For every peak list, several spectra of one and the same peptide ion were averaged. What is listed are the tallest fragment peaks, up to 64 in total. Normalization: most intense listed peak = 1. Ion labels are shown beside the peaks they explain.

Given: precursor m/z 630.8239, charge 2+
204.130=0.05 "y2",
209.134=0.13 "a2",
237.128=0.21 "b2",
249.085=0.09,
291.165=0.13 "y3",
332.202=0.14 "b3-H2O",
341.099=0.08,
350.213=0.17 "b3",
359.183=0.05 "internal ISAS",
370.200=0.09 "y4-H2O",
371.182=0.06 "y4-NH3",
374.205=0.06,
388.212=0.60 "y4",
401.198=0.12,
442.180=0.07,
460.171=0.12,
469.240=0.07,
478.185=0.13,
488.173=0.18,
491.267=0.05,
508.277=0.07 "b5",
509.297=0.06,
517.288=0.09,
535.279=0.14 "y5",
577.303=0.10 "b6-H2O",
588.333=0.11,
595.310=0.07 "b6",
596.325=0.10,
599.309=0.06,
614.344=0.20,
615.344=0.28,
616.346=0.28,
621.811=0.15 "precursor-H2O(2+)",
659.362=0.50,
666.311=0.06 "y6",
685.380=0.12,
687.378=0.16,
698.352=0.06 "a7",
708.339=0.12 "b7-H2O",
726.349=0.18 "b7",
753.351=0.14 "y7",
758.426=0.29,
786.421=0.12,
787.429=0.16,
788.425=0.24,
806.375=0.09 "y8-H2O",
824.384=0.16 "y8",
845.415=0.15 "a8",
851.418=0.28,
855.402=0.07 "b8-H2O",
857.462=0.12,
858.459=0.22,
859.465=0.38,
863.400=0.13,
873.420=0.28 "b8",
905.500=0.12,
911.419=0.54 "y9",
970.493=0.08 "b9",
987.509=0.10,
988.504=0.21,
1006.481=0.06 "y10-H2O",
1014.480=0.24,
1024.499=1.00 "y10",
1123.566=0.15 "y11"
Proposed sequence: HVISASMFPSGK (0.99)
Mods: none; Chemical formula: C56H89N15O16S; Calculated mass: 1259.6332 Da; Explained intensity: 49%; Bonds covered: 10 of 11; Order not shown by the fragments: G11-K12

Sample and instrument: Species: Zea mays. Fragmented by CID.